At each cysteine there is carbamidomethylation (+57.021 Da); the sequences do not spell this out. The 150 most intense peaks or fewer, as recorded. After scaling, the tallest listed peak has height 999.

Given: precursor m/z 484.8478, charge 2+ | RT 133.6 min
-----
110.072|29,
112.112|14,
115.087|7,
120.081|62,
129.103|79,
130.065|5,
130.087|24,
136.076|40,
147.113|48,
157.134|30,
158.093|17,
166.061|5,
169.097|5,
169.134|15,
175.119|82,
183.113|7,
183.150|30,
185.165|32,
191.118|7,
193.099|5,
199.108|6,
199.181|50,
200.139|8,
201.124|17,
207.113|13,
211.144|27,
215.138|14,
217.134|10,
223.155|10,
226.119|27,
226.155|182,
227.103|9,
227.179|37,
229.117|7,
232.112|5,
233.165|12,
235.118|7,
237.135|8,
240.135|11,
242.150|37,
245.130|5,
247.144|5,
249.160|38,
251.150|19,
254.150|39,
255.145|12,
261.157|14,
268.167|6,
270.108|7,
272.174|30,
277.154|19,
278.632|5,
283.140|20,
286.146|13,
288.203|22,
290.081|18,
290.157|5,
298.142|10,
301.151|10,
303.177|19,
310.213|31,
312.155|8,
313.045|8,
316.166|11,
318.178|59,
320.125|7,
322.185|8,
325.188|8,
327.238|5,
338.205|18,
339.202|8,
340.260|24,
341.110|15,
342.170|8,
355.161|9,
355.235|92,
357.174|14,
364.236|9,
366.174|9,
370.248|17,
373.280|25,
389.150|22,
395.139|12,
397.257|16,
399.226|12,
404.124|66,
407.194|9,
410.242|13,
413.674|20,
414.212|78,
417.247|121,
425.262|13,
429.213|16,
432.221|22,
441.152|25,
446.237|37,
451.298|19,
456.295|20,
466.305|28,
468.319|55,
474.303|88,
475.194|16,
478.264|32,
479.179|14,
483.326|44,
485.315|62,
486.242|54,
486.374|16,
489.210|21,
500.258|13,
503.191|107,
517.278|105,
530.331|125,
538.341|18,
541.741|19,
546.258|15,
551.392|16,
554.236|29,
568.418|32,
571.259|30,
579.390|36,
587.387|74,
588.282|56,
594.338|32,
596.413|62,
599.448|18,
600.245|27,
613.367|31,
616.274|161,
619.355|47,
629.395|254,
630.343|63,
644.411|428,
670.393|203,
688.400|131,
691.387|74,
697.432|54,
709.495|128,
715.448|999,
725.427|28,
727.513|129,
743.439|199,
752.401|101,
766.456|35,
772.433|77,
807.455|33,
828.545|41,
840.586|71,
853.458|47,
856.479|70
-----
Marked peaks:
y1 +K	147.113
y3 +LL	373.280
y5 +LL	599.448
y6 +Q	727.513
y7 +I	840.586
b3 +KIQ	370.248
b5 +LL	596.413
b6 +L	709.495
y1-H2O	129.103
y1-NH3	130.087
b4-NH3	466.305
b4-H2O^2	233.165
b5-NH3	579.390
a5	568.418
Possible peptides: {"KIQLLLLK": "90%"}
Mods: none; Calculated mass: 967.6794 Da; Error: +1.7 ppm; Intensity explained: 10%; Bonds covered: 6 of 7; Source protein: Putative U2 small nuclear ribonucleoprotein family protein (BN1205_044490, B9QFB9); Position in protein: 577-584; Order not shown by the fragments: none

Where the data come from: The study covers Homo sapiens and Toxoplasma gondii RH. Protease used: trypsin. Recorded on Q Exactive HF.